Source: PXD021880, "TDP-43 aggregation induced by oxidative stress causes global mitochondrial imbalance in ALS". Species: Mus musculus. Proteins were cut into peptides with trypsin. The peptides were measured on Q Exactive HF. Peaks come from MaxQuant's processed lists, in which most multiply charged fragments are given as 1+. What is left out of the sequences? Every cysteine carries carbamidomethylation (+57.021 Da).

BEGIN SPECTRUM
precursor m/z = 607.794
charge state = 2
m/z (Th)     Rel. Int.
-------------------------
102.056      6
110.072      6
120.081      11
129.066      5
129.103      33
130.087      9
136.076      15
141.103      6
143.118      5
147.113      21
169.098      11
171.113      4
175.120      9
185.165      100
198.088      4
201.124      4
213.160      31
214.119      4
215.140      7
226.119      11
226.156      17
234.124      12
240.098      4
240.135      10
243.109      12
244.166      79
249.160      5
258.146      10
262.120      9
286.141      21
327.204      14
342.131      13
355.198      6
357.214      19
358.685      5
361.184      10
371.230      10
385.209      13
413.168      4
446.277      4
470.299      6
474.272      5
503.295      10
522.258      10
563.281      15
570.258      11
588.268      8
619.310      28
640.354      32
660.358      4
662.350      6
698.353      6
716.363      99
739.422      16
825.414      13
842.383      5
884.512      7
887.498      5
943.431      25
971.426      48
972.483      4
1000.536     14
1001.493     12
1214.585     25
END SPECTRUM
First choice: AGNFYVPAEPK with a sodium ion in place of a proton (+21.982 Da); the site is not settled (0.90)
From protein: Large ribosomal subunit protein uL30 (Rpl7, P14148) | Location: 100-110 | Species: Mus musculus | Precursor neutral mass: 1213.573 Da
Peaks accounted for:
* 147.113 = y1
* 244.166 = y2
* 563.281 = y5
* 662.350 = y6
* 825.414 = y7
* 972.483 = y8
* 129.066 = b2
* 243.109 = b3
* 971.426 = b9
* 129.103 = y1-18
* 130.087 = y1-17
* 226.156 = y2-18
* 943.431 = a9
* 1214.585 = p
* 120.081 = immonium F
* 136.076 = immonium Y